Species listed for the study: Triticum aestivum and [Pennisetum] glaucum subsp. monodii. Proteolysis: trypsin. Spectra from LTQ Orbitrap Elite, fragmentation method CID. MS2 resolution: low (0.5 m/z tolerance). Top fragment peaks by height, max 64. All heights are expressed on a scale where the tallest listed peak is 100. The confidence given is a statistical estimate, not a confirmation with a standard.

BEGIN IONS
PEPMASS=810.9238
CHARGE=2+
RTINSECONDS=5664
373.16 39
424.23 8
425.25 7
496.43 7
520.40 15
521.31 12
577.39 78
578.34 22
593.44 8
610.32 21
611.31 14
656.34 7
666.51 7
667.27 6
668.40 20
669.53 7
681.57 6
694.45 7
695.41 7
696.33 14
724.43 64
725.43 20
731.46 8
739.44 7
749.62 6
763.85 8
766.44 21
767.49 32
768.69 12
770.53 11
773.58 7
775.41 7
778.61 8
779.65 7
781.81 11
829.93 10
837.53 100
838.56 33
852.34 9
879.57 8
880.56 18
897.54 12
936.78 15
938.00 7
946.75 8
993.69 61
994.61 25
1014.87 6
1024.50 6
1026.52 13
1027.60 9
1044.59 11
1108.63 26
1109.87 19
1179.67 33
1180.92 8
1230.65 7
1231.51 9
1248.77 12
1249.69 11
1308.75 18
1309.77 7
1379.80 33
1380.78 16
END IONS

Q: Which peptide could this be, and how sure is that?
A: QLAEADGVLFGFPTR
Reliability: 0.99

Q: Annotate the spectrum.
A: y3 = 373.16, y4 = 520.40, y5 = 577.39, y6 = 724.43, y7 = 837.53, y9 = 993.69, y10 = 1108.63, y11 = 1179.67, y12 = 1308.75, y13 = 1379.80, b9 = 897.54, b10 = 1044.59, b12 = 1248.77, y13-H2O²⁺ = 681.57, b4-H2O = 424.23, b5-NH3 = 496.43, b6-H2O = 610.32, b7-NH3 = 668.40, b8-H2O = 766.44, b9-H2O = 879.57, b9-NH3 = 880.56, b10-H2O = 1026.52, b12-H2O = 1230.65, y5 isotope = 578.34, b7-NH3 isotope = 669.53, y6 isotope = 725.43, y7 isotope = 838.56, y9 isotope = 994.61, b12 isotope = 1249.69, y12 isotope = 1309.77, y13 isotope = 1380.78

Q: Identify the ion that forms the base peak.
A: Ion y7 is the peak at m/z 837.53: the last 7 residues (LFGFPTR), charge 1+.